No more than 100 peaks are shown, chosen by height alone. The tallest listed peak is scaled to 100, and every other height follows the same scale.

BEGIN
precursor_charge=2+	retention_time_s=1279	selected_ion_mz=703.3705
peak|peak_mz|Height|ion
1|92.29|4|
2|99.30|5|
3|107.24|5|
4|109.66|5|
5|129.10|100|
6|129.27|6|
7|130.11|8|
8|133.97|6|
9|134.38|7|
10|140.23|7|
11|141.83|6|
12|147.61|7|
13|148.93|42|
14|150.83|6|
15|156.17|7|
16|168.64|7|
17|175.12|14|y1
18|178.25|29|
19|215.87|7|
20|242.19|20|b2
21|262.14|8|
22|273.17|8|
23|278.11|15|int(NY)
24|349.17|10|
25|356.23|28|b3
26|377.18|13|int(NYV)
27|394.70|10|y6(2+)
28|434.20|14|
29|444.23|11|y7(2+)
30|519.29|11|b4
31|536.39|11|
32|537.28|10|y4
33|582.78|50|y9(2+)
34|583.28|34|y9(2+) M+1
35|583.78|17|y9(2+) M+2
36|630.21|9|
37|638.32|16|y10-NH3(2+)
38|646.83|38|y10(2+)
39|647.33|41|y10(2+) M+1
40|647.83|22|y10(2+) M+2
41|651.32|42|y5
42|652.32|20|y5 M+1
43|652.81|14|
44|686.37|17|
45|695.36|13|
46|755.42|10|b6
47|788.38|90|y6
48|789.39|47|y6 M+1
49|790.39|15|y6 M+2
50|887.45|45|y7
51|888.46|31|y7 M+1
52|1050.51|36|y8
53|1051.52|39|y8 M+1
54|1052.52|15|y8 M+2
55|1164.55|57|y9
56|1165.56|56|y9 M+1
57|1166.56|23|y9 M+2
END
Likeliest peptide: IKNYVHNNTFR
Confidence: 99%
Not ruled out: nothing close
PTMs: none
Monoisotopic mass: 1404.7262 Da
Explained intensity: 70%
Cleavages seen: 8 of 10
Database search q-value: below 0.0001
Observed mass: 1404.726 Da
Order not fixed by the main ion series: N8-F10

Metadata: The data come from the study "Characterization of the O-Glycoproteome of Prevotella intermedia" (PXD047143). Derived from Prevotella intermedia ATCC 25611 = DSM 20706. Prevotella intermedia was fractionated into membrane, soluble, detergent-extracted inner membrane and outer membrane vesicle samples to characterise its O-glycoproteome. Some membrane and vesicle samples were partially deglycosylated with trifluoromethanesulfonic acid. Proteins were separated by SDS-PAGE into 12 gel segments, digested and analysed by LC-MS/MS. Conditions of this sample: strain: ATCC 25611. Enzymatic digestion was performed using trypsin. Instrument used: Orbitrap Fusion Lumos.